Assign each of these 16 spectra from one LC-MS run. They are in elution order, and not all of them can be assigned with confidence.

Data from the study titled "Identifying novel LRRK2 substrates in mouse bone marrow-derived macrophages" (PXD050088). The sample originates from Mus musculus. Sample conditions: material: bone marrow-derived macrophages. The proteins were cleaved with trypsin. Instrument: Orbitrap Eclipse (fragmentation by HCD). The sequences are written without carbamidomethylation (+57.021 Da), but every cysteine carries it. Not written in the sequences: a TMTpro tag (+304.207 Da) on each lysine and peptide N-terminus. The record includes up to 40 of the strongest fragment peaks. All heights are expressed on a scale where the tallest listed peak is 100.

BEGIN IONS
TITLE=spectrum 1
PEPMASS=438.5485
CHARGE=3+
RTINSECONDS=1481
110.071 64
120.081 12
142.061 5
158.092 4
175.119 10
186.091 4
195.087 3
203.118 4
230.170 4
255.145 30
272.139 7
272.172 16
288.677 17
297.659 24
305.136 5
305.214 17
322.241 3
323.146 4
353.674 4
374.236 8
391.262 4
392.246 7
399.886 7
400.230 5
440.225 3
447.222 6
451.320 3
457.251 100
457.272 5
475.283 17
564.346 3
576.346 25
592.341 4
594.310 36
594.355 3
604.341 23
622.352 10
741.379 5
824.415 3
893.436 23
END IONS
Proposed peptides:
1) ST(ph)FHGQPR (80%)
2) S(ph)TFHGQPR (15%)
The fragments leave the site open.
Fragment matches, taking the likeliest candidate: y1 at 175.119 | y2 at 272.172 | y3 at 400.230 | y4 at 457.251 | y5 at 594.310 | y5++ at 297.659 | y6 at 741.379 | b1 at 392.246 | y1-NH3 at 158.092 | y2-NH3 at 255.145 | y4-NH3 at 440.225 | y7-H3PO4 at 824.415 | b2-H3PO4 at 475.283 | b3-H3PO4 at 622.352 | HG internal at 195.087 | HGQ internal at 323.146 | imm. H at 110.071 | imm. F at 120.081 | whole tag at 305.214

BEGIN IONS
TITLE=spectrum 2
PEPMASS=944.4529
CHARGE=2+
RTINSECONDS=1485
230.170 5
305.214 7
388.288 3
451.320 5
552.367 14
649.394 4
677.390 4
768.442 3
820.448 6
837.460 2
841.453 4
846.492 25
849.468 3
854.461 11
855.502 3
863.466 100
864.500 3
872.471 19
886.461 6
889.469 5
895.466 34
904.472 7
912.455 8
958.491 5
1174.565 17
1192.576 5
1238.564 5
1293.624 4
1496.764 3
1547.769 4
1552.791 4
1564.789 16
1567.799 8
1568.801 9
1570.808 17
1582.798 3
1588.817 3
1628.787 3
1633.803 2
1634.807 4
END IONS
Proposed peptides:
1) SERM(ox)ES(ph)TDTK (95%)
Modifications: oxidation on M4 and phosphorylation on S6 | Monoisotopic mass: 1886.8942 Da | Precursor error: -1.6 ppm
Fragment matches: y1 at 451.320 | y2 at 552.367 | y4 at 768.442 | b3 at 677.390 | y5-H3PO4 at 837.460 | b5-CH4SO at 889.469 | b8-H3PO4 at 1238.564 | a3 at 649.394 | prec-H3PO4++ at 895.466 | prec-CH4SO++ at 912.455 | whole tag at 305.214

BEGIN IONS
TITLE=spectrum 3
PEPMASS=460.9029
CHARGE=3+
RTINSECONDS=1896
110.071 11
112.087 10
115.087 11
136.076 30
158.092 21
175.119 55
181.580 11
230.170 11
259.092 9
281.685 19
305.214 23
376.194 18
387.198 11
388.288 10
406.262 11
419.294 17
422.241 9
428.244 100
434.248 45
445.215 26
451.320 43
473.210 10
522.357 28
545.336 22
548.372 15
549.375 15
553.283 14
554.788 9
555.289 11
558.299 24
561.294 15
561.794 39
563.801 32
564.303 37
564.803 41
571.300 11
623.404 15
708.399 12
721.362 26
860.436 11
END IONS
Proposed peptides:
1) TRYLS(ph)GSGR (98%)
Modifications: phosphorylation on S5 | Monoisotopic mass: 1379.6883 Da | Precursor error: -1.0 ppm
Fragment matches: y1 at 175.119 | y4 at 376.194 | b1 at 406.262 | b2++ at 281.685 | y1-NH3 at 158.092 | y5-H3PO4 at 445.215 | y6-H3PO4 at 558.299 | y7-H3PO4 at 721.362 | b2-NH3 at 545.336 | b3-NH3 at 708.399 | prec-H3PO4+++ at 428.244 | imm. R-NH3 at 112.087 | imm. Y at 136.076 | whole tag at 305.214

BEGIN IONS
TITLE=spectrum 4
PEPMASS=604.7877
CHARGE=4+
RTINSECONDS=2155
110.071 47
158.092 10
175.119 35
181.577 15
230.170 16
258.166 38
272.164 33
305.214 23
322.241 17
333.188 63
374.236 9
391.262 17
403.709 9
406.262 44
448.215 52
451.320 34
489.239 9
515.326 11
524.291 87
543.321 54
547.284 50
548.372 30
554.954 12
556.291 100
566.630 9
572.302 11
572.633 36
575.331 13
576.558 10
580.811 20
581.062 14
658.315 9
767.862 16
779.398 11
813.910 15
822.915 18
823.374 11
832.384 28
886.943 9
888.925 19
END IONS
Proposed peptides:
1) THLENNRFGGSGS(ph)QVDSAR (50%)
2) THLENNRFGGS(ph)GSQVDSAR (40%)
The fragments leave the site open.
Fragment matches, taking the likeliest candidate: y1 at 175.119 | y3 at 333.188 | y4 at 448.215 | y5 at 547.284 | b1 at 406.262 | b2 at 543.321 | b2++ at 272.164 | y1-NH3 at 158.092 | y6-NH3 at 658.315 | a2 at 515.326 | imm. H at 110.071 | whole tag at 305.214

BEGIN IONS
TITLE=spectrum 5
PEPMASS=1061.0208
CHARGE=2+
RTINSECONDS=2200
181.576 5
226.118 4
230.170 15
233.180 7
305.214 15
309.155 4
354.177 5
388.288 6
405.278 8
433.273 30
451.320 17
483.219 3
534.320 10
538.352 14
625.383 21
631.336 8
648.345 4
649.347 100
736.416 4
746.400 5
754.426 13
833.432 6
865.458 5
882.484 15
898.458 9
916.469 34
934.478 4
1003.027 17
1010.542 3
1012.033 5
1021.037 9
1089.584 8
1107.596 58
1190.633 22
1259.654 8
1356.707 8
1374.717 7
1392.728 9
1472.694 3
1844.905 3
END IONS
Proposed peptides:
1) QTDPST(ph)PQQESSK (99%)
Modifications: phosphorylation on T6 | Monoisotopic mass: 2120.0284 Da | Precursor error: -0.6 ppm
Fragment matches: y1 at 451.320 | y2 at 538.352 | y3 at 625.383 | y4 at 754.426 | y5 at 882.484 | y6 at 1010.542 | y7 at 1107.596 | y10 at 1472.694 | b1 at 433.273 | b2 at 534.320 | b3 at 649.347 | b4 at 746.400 | b5 at 833.432 | y4-H2O at 736.416 | y5-NH3 at 865.458 | y7-H2O at 1089.584 | y8-H3PO4 at 1190.633 | y10-H3PO4 at 1374.717 | b3-H2O at 631.336 | b6-H3PO4 at 916.469 | a1 at 405.278 | prec-H3PO4++ at 1012.033 | PQ internal at 226.118 | PQQ internal at 354.177 | PQQE internal at 483.219 | whole tag at 305.214

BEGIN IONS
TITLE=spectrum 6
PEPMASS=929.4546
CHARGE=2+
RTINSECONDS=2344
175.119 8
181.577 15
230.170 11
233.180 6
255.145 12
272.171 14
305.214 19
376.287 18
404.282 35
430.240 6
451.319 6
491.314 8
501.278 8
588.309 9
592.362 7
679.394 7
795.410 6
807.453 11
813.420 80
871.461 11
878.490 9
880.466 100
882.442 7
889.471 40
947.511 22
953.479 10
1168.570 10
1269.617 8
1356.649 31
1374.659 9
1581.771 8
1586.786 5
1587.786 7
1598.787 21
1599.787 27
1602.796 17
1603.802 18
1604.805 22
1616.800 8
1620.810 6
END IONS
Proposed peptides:
1) VSTSQAS(ph)PQSAASPR (99%)
Modifications: phosphorylation on S7 | Monoisotopic mass: 1856.8954 Da | Precursor error: -0.4 ppm
Fragment matches: y1 at 175.119 | y2 at 272.171 | y4 at 430.240 | y5 at 501.278 | y6 at 588.309 | y8 at 813.420 | b1 at 404.282 | b2 at 491.314 | b3 at 592.362 | b4 at 679.394 | b5 at 807.453 | b6 at 878.490 | y2-NH3 at 255.145 | y8-H2O at 795.410 | y9-H3PO4 at 882.442 | y10-H3PO4 at 953.479 | y12-H3PO4 at 1168.570 | y13-H3PO4 at 1269.617 | y14-H3PO4 at 1356.649 | b7-H3PO4 at 947.511 | a1 at 376.287 | prec-H3PO4++ at 880.466 | whole tag at 305.214

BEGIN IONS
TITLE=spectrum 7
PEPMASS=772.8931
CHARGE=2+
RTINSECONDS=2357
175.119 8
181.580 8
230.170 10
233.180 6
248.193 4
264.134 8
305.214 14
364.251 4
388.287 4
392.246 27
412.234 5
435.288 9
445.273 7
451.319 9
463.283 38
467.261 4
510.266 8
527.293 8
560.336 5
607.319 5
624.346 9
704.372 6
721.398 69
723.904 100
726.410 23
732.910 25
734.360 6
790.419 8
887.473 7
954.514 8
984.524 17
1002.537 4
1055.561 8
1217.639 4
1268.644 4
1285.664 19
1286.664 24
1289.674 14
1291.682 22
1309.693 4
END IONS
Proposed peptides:
1) SAPPS(ph)PPPPGTR (99%)
Modifications: phosphorylation on S5 | Monoisotopic mass: 1543.7720 Da | Precursor error: -0.3 ppm
Fragment matches: y1 at 175.119 | y5 at 527.293 | y6 at 624.346 | y7 at 721.398 | b1 at 392.246 | b2 at 463.283 | b3 at 560.336 | y4-H2O at 412.234 | y5-NH3 at 510.266 | y6-NH3 at 607.319 | y7-NH3 at 704.372 | y8-H3PO4 at 790.419 | y9-H3PO4 at 887.473 | y10-H3PO4 at 984.524 | y11-H3PO4 at 1055.561 | b2-H2O at 445.273 | b5-H3PO4 at 726.410 | a1 at 364.251 | a2 at 435.288 | prec-H3PO4++ at 723.904 | whole tag at 305.214

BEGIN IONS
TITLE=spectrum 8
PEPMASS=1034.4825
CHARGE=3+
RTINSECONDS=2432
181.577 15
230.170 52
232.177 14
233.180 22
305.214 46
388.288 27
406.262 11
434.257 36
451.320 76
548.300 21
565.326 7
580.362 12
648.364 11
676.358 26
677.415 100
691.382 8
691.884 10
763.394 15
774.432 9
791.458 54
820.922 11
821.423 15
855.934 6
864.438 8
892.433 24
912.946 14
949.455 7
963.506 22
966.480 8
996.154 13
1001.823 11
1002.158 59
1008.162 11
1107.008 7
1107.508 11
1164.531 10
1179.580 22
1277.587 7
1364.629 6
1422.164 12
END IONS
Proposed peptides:
1) ENQSEGKGSDS(ph)DSEGDNPEK (80%)
2) ENQSEGKGS(ph)DSDSEGDNPEK (15%)
The fragments leave the site open.
Fragment matches, taking the likeliest candidate: y1 at 451.320 | y2 at 580.362 | y3 at 677.415 | y4 at 791.458 | y6 at 963.506 | y8 at 1179.580 | y18++ at 1277.587 | b1 at 434.257 | b2 at 548.300 | b3 at 676.358 | b4 at 763.394 | b5 at 892.433 | b6 at 949.455 | b7++ at 691.382 | b10++ at 820.922 | y4-NH3 at 774.432 | b12-H3PO4++ at 912.946 | b16-H3PO4++ at 1107.008 | a1 at 406.262 | a3 at 648.364 | a5 at 864.438 | prec-H3PO4+++ at 1001.823 | whole tag at 305.214 | b7++ M+1 at 691.884 | b10++ M+1 at 821.423 | b16-H3PO4++ M+1 at 1107.508

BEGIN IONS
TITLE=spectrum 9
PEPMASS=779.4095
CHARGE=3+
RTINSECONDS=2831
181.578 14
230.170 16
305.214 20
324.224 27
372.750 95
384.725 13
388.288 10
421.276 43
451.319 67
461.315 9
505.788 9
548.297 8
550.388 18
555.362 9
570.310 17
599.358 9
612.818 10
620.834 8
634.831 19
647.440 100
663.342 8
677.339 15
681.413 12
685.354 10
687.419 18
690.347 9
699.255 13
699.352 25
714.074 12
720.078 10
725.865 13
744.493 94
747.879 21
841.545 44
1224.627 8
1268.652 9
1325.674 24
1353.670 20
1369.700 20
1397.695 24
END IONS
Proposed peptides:
1) RHTS(ph)LEEEEPPPVK (50%)
2) RHT(ph)SLEEEEPPPVK (45%)
The fragments leave the site open.
Fragment matches, taking the likeliest candidate: y1 at 451.319 | y2 at 550.388 | y3 at 647.440 | y3++ at 324.224 | y4 at 744.493 | y4++ at 372.750 | y5 at 841.545 | y5++ at 421.276 | b1 at 461.315 | b3-H2O at 681.413 | b4-H3PO4++ at 384.725 | b6-H3PO4++ at 505.788 | b7-H3PO4++ at 570.310 | b8-H3PO4 at 1268.652 | b8-H3PO4++ at 634.831 | b9-H3PO4 at 1397.695 | b9-H3PO4++ at 699.352 | b10-H3PO4++ at 747.879 | whole tag at 305.214

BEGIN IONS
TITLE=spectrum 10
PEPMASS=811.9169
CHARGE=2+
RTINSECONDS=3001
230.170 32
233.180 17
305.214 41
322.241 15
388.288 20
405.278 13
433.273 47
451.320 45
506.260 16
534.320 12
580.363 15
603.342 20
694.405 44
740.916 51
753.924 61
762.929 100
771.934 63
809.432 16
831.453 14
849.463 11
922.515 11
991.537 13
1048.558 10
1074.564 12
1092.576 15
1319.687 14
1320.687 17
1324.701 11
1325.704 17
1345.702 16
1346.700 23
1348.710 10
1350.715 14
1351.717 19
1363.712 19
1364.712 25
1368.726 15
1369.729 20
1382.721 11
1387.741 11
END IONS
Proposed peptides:
1) QTS(ph)LDNEK (99%)
Modifications: phosphorylation on S3 | Monoisotopic mass: 1621.8210 Da | Precursor error: -1.1 ppm
Fragment matches: y1 at 451.320 | y2 at 580.363 | y3 at 694.405 | y4 at 809.432 | y5 at 922.515 | b1 at 433.273 | b2 at 534.320 | y6-H3PO4 at 991.537 | y7-H3PO4 at 1092.576 | b3-H3PO4 at 603.342 | b5-H3PO4 at 831.453 | a1 at 405.278 | prec-H3PO4++ at 762.929 | whole tag at 305.214

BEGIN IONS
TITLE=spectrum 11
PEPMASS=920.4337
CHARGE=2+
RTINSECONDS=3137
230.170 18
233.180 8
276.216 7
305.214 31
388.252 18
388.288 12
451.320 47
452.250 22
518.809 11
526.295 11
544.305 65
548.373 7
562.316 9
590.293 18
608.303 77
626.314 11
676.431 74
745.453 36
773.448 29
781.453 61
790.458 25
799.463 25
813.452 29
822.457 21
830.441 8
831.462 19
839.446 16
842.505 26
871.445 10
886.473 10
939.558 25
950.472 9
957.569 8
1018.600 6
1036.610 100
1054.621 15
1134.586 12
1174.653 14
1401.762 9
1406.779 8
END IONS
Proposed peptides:
1) M(ox)SS(ph)PPPS(ph)PQK (90%)
2) M(ox)S(ph)SPPPS(ph)PQK (5%)
The fragments leave the site open.
Modifications: oxidation on M1, phosphorylation on S3 and phosphorylation on S7 | Monoisotopic mass: 1838.8536 Da | Precursor error: -0.4 ppm
Fragment matches, taking the likeliest candidate: y1 at 451.320 | y3 at 676.431 | y7 at 1134.586 | b1 at 452.250 | y4-H3PO4 at 745.453 | y5-H3PO4 at 842.505 | y6-H3PO4 at 939.558 | y7-H3PO4 at 1036.610 | y7-H3PO4++ at 518.809 | b3-H3PO4 at 608.303 | prec-H3PO4++ at 871.445 | whole tag at 305.214

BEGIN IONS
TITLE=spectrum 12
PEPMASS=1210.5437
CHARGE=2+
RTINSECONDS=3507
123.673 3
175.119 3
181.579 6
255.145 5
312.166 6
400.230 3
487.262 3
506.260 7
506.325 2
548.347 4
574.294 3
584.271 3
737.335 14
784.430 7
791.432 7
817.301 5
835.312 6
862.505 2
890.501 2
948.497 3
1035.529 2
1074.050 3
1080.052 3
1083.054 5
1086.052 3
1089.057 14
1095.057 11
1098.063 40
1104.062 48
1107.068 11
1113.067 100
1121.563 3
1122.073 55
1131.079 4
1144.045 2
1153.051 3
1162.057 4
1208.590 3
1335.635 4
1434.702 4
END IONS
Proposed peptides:
1) SRSSS(ph)VGS(ph)SSSYPISSAGPR (30%)
2) SRS(ph)SSVGS(ph)SSSYPISSAGPR (25%)
3) SRSS(ph)SVGS(ph)SSSYPISSAGPR (20%)
4) S(ph)RSSSVGS(ph)SSSYPISSAGPR (5%)
The fragments leave the site open.
Fragment matches, taking the likeliest candidate: y1 at 175.119 | y4 at 400.230 | y5 at 487.262 | y6 at 574.294 | y8 at 784.430 | y11 at 1121.563 | y12 at 1208.590 | b2 at 548.347 | y2-NH3 at 255.145 | y3-NH3 at 312.166 | b5-H3PO4 at 791.432 | b6-H3PO4 at 890.501

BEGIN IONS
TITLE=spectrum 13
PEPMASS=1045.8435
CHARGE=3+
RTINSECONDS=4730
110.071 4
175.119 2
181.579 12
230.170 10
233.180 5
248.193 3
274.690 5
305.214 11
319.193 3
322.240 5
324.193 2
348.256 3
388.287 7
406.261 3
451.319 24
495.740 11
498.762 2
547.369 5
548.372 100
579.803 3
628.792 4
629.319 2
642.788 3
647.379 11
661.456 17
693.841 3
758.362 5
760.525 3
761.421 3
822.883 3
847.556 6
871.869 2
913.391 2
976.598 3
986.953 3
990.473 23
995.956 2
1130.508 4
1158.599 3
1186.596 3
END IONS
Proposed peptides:
1) RADNCS(ph)PVAEEETTGSAESVLPK (99%)
Modifications: phosphorylation on S6 | Monoisotopic mass: 3134.5088 Da | Precursor error: -0.0 ppm
Fragment matches: y1 at 451.319 | y2 at 548.372 | y2++ at 274.690 | y3 at 661.456 | y4 at 760.525 | y5 at 847.556 | y6 at 976.598 | b3 at 647.379 | b3++ at 324.193 | b4 at 761.421 | b8++ at 642.788 | b12++ at 871.869 | b6-H3PO4 at 990.473 | b6-H3PO4++ at 495.740 | b8-H3PO4 at 1186.596 | b9-H3PO4++ at 629.319 | b10-H3PO4++ at 693.841 | b11-H3PO4++ at 758.362 | b12-H3PO4++ at 822.883 | b13-H2O++ at 913.391 | b16-H3PO4++ at 995.956 | whole tag at 305.214

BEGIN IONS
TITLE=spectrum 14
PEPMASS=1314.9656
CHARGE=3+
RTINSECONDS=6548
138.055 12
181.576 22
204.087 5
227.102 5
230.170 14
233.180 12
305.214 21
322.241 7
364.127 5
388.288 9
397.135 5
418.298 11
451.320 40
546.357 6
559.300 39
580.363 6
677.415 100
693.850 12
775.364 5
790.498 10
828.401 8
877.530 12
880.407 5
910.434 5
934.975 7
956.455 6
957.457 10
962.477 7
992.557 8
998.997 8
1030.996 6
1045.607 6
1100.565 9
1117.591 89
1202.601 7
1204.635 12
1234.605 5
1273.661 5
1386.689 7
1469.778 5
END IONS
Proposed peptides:
1) LQGERGGDPGDEM(ox)GVLEVESPVS(ph)PDDSLPEK (85%)
Modifications: oxidation on M13 and phosphorylation on S23 | Monoisotopic mass: 3941.8739 Da | Precursor error: +0.3 ppm
Fragment matches: y1 at 451.320 | y2 at 580.363 | y3 at 677.415 | y4 at 790.498 | y5 at 877.530 | y6 at 992.557 | y8 at 1204.635 | b1 at 418.298 | b2 at 546.357 | b8 at 1117.591 | b8++ at 559.300 | b11 at 1386.689 | b11++ at 693.850 | b17++ at 1030.996 | y9-H3PO4 at 1273.661 | y11-H3PO4 at 1469.778 | b8-NH3 at 1100.565 | PE internal at 227.102 | PVS(ph) internal at 364.127 | whole tag at 305.214

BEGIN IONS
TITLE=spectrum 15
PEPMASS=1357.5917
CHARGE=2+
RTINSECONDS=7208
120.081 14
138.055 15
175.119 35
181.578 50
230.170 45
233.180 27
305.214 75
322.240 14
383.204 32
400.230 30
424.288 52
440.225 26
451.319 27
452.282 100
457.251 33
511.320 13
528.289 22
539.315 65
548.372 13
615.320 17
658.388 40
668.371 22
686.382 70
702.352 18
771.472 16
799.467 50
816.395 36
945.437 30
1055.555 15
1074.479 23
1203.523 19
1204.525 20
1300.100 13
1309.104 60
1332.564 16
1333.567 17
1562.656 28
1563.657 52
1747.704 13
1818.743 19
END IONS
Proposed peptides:
1) FSFLAS(ph)DTEEEEENSSAGPGAR (98%)
Modifications: phosphorylation on S6 | Monoisotopic mass: 2713.1717 Da | Precursor error: -1.1 ppm
Fragment matches: y1 at 175.119 | y4 at 400.230 | y5 at 457.251 | y6 at 528.289 | y7 at 615.320 | y8 at 702.352 | y9 at 816.395 | y10 at 945.437 | y11 at 1074.479 | y12 at 1203.523 | y13 at 1332.564 | y15 at 1562.656 | b1 at 452.282 | b2 at 539.315 | b3 at 686.382 | b4 at 799.467 | y4-NH3 at 383.204 | y5-NH3 at 440.225 | b3-H2O at 668.371 | a1 at 424.288 | a2 at 511.320 | a3 at 658.388 | a4 at 771.472 | imm. F at 120.081 | whole tag at 305.214 | y12 M+1 at 1204.525 | y13 M+1 at 1333.567 | y15 M+1 at 1563.657

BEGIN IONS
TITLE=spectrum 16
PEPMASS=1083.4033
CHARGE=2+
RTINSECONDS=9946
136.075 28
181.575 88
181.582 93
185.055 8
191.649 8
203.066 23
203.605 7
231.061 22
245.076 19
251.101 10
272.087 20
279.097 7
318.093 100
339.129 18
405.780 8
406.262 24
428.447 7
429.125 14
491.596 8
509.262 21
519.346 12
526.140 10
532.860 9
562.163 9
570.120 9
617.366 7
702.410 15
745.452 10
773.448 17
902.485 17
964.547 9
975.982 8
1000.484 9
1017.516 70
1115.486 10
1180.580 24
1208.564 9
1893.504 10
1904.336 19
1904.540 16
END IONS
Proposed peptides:
1) TLS(ph)NAEDYLDDEDS(ph)D (99%)
Modifications: phosphorylation on S3 and phosphorylation on S14 | Monoisotopic mass: 2164.7935 Da | Precursor error: -0.7 ppm
Fragment matches: b1 at 406.262 | b2 at 519.346 | b6 at 1000.484 | b7 at 1115.486 | y2-H3PO4 at 203.066 | y3-H3PO4 at 318.093 | y5-H3PO4 at 562.163 | b4-H3PO4 at 702.410 | b5-H3PO4 at 773.448 | b6-H3PO4 at 902.485 | b7-H3PO4 at 1017.516 | b8-H3PO4 at 1180.580 | DD internal at 231.061 | ED internal at 245.076 | DY-CO internal at 251.101 | DY internal at 279.097 | imm. Y at 136.075